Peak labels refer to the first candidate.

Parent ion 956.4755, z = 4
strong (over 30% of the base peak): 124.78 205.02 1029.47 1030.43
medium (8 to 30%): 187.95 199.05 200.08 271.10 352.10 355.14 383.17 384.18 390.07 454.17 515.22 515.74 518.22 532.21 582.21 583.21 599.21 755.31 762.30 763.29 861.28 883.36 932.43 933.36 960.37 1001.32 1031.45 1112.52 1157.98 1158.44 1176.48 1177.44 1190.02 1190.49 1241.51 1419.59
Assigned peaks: y4 (532.21) | y6 +TE (762.30) | y8 +GL (932.43) | y9 +P (1029.47) | y9++ (515.74) | y10 +M[+15.9949] (1176.48) | y20++ (1190.02) | y31+++ (1157.98) | b2 +GM[+15.9949] (205.02) | b3 +F (352.10) | y9 isotope (1030.43) | y10 isotope (1177.44)
Hits: {"GM[+15.9949]FPTIAAQIVDNAPYEKVEDVLEM[+15.9949]PGLTEEQKK": "90%"}
PTMs: oxidation on M2 and oxidation on M25
Chemical formula: C168H268N40O57S2
Monoisotopic mass: 3821.8743 Da
Error: -0.4 ppm
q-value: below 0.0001
Protein match: Photosystem II extrinsic protein U (psbU, Q10VH7)
Location: 78-111
Order not shown by the fragments: G1-M2, P4-A14, P15-E24, G27-L28, T29-E30, E31-K34

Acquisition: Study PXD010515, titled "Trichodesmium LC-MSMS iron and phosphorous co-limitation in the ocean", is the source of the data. Derived from Trichodesmium erythraeum IMS101. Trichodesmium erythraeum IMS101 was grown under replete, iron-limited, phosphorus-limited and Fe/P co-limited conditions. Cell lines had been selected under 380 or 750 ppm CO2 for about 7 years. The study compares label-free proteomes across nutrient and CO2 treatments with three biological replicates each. Experimental condition: strain: IMS101. Proteolysis: trypsin. Measured on Orbitrap Fusion. Fragment m/z values are accurate only to about 0.5.